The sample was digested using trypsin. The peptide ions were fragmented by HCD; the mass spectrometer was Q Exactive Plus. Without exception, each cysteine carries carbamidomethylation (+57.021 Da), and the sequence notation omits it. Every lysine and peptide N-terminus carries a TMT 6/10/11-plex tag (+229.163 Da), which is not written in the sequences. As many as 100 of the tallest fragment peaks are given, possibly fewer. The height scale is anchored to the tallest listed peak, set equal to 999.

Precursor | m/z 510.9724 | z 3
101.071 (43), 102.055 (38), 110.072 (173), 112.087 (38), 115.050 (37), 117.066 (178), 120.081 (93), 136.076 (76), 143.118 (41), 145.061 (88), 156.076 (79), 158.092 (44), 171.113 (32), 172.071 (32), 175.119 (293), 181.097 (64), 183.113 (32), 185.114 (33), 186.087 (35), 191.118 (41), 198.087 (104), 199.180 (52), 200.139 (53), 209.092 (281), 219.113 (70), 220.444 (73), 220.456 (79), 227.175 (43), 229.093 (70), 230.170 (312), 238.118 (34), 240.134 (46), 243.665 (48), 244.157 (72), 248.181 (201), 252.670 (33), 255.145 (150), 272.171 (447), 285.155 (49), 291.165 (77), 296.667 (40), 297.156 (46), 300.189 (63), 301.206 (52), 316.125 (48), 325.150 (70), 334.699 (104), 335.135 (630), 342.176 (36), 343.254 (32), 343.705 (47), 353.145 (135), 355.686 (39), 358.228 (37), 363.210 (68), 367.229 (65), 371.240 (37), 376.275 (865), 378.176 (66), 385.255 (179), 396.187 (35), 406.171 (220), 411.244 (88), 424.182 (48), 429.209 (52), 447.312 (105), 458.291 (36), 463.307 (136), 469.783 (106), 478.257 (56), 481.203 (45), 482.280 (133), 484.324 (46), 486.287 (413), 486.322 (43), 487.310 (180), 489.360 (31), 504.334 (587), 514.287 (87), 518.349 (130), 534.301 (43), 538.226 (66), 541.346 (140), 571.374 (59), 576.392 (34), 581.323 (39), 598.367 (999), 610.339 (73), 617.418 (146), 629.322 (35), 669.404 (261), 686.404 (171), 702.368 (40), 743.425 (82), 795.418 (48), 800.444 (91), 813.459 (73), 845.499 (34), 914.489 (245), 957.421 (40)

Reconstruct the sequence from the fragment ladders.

Taking the precursor at m/z 510.9724 with its charge of 3+, we get a neutral mass of 1529.895 Da.

The y series is read from the C-terminus and starts from water plus a proton (19.018):
y1 376.275: +357.257 = K(+229.16)
y2 504.334: +128.059 = Q
y3 617.418: +113.084 = L/I
y? 845.499: +228.081 = maybe M + P, or N + N; order not shown
Going from the last y ion to the whole peptide (MH+): 685.40 = a gap of unknown composition

b series, read from the N-terminus, beginning at a proton (1.007):
b1 301.206: +300.199 = A with the terminal +229.16
b2 358.228: +57.022 = G
b3 486.287: +128.059 = Q
b5 686.404: +200.117 = maybe L/I + S, or T + V; order not shown
b6 743.425: +57.021 = G
b7 800.444: +57.019 = G
b8 914.489: +114.045 = N
Step from the final b ion to the whole peptide (MH+ - H2O): 598.40 = a gap of unknown composition

Putting the steps together: AGQ<gap 200.117>GGNLQK. This is not a full sequence. Each L may be isoleucine.

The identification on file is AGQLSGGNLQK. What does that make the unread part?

200.117 = LS (calculated 200.116)
Whole peptide: calculated 1529.893 Da, measured 1529.895.

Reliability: 99%
Peak identities:
| m/z | ion |
|---|---|
| 376.275 | y1 |
| 504.334 | y2 |
| 486.287 | b3 |
| 230.170 | tag ion |
| 914.489 | b8 |
| 487.310 | y2-NH3 |
| 686.404 | b5 |
| 617.418 | y3 |
| 800.444 | b7 |
| 743.425 | b6 |
| 244.157 | y2-NH3 2+ |
| 229.093 | internal GGN |
| 301.206 | b1 |
| 285.155 | internal GNL |
| 316.125 | internal SGGN |
| 486.322 | y2-H2O |
| 101.071 | immonium Q |
| 358.228 | b2 |
| 458.291 | a3 |
| 342.176 | internal GGNL |
| 845.499 | y6 |
| 252.670 | y2 2+ |